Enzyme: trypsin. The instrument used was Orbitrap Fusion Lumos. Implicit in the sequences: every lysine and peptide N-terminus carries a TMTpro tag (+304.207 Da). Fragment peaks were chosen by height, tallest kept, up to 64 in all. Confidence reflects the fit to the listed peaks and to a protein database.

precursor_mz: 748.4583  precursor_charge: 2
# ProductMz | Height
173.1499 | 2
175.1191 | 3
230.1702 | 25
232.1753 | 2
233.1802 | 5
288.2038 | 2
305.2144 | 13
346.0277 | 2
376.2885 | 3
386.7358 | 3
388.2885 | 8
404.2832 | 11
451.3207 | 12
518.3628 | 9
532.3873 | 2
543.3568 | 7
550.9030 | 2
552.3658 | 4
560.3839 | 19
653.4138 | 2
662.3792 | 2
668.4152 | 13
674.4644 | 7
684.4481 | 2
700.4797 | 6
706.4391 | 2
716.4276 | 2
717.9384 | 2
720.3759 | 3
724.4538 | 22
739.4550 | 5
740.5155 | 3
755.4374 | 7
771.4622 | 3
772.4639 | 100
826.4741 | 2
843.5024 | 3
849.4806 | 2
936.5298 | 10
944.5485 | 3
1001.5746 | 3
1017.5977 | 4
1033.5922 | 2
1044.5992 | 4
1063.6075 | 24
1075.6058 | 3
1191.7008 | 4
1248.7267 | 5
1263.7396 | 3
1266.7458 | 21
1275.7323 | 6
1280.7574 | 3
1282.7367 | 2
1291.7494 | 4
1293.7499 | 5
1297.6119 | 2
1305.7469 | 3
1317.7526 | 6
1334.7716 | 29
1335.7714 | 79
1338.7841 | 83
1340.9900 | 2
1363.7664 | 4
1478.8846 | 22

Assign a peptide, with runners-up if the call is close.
{"VRPDATTK": "very high, 99%"}

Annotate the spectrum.
y(1) (451.3207), y(2) (552.3658), y(3) (653.4138), y(4) (724.4538), y(6) (936.5298), b(1) (404.2832), b(2) (560.3839), b(4) (772.4639), b(4)^2+ (386.7358), b(5) (843.5024), b(6) (944.5485), y(4)-H2O (706.4391), y(7)-NH3 (1075.6058), b(2)-NH3 (543.3568), b(4)-NH3 (755.4374), b(5)-NH3 (826.4741), a(1) (376.2885), a(2) (532.3873), prec-H2O^2+ (739.4550), tag ion (305.2144)